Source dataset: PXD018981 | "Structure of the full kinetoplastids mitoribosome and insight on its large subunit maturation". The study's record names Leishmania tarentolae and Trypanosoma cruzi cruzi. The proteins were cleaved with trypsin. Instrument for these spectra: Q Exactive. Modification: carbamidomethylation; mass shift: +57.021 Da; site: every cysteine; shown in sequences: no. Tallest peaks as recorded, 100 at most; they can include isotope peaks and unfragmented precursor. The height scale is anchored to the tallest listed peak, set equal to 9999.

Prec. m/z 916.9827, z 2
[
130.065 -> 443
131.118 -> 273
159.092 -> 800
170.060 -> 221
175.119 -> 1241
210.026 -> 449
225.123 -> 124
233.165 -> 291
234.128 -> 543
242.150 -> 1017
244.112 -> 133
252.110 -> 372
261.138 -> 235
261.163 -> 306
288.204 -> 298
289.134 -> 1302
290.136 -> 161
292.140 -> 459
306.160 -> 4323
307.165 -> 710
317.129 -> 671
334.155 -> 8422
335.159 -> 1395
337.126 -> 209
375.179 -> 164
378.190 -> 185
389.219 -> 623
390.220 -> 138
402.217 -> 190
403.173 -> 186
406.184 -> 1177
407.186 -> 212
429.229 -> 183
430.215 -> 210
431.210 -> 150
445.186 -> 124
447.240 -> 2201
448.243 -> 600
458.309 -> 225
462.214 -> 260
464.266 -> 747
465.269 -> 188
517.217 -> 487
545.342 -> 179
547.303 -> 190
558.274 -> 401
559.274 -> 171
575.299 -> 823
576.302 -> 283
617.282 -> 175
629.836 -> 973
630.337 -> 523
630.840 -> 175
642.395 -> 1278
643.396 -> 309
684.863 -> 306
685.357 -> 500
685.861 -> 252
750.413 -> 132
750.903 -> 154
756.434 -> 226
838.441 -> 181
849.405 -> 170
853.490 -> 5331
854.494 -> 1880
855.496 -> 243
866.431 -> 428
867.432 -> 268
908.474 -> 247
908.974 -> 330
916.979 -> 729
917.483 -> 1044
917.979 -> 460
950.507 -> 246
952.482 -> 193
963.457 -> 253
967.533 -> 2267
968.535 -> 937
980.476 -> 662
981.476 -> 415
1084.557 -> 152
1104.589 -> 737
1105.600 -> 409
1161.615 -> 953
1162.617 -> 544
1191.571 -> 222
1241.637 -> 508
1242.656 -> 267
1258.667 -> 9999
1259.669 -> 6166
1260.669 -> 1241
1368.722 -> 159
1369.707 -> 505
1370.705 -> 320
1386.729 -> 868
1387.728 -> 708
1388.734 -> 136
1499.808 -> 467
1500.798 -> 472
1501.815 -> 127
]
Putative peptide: WFIQPGHNPNPSGLLR, probability 0.99
Elemental formula: C85H125N25O21
Mass error: +1.5 ppm
From protein: Enoyl-CoA hydratase/isomerase domain-containing protein (LtaPh_3633800, A0A640KUU3)
Position in protein: 1098-1113
Taxon: Leishmania tarentolae
Observed mass: 1831.951 Da
Residues the ladder does not order: W1-F2, G13-L14
Peaks accounted for: imm(W) (159.092), y1 (175.119), int IQ (242.150), int HN (252.110), y2 (288.204), int PGH (292.140), a2 (306.160), a2 M+1 (307.165), b2 (334.155), b2 M+1 (335.159), int FIQ (389.219), int FIQ M+1 (390.220), int PGHN (406.184), int PGHN M+1 (407.186), b3-H2O (429.229), b3 (447.240), b3 M+1 (448.243), y4 (458.309), y5 (545.342), a4 (547.303), b4-NH3 (558.274), b4-NH3 M+1 (559.274), b4 (575.299), b4 M+1 (576.302), int PGHNPN (617.282), y12^2 (629.836), y12^2 M+1 (630.337), y12^2 M+2 (630.840), y6 (642.395), y6 M+1 (643.396), y13-H2O^2 (684.863), y13-NH3^2 (685.357), y13-NH3^2 M+1 (685.861), y14^2 (750.413), y7 (756.434), a7 (838.441), b7-NH3 (849.405), y8 (853.490), y8 M+1 (854.494), y8 M+2 (855.496), b7 (866.431), b7 M+1 (867.432), precursor-NH3^2 (908.474), precursor-NH3^2 M+1 (908.974), precursor^2 (916.979), precursor^2 M+1 (917.483), precursor^2 M+2 (917.979), y9-NH3 (950.507), a8 (952.482), b8-NH3 (963.457), y9 (967.533), y9 M+1 (968.535), b8 (980.476), b8 M+1 (981.476), y10 (1104.589), y10 M+1 (1105.600), y11 (1161.615), y11 M+1 (1162.617), b10 (1191.571), y12-NH3 (1241.637), y12 (1258.667), y12 M+1 (1259.669), y12 M+2 (1260.669), y13-H2O (1368.722), y13-NH3 (1369.707), y13-NH3 M+1 (1370.705), y13 (1386.729), y13 M+1 (1387.728), y13 M+2 (1388.734), y14 (1499.808)